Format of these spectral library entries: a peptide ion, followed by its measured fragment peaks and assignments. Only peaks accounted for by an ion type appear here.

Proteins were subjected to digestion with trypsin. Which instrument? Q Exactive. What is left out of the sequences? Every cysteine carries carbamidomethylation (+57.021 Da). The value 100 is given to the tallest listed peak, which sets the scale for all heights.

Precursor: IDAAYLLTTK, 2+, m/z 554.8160
201.123 | 68 (a2); 229.118 | 100 (b2);
248.159 | 23 (y2); 258.108 | 16 (int. DAA);
300.155 | 34 (b3); 349.208 | 60 (y3);
419.227 | 18 (int. AAYL); 462.292 | 27 (y4);
575.372 | 32 (y5); 738.442 | 61 (y6);
880.513 | 64 (y8); 995.544 | 91 (y9)
Chance of being right: 99%

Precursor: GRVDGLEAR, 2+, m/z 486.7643
158.092 | 19 (y1-NH3); 175.119 | 40 (y1);
197.103 | 42 (b2-NH3); 214.129 | 14 (b2);
229.129 | 12 (y2-NH3); 246.156 | 100 (y2);
375.198 | 5 (y3); 428.225 | 46 (b4);
449.742 | 14 (y8-NH3(2+)); 477.758 | 5 (precursor-H2O(2+));
545.305 | 63 (y5); 598.330 | 16 (b6);
660.331 | 35 (y6); 699.375 | 30 (a7);
727.372 | 58 (b7); 759.399 | 33 (y7);
798.407 | 6 (b8)
Chance of being right: 99%

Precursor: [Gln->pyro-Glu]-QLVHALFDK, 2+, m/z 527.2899
209.103 | 17 (int. HA); 262.138 | 53 (y2);
365.696 | 73 (y6(2+)); 409.207 | 45 (y3);
433.254 | 47 (a4); 461.248 | 88 (b4);
504.292 | 11 (a5); 522.293 | 13 (y4);
532.286 | 100 (b5); 593.326 | 50 (y5);
645.371 | 53 (b6); 730.382 | 20 (y6)
Chance of being right: 99%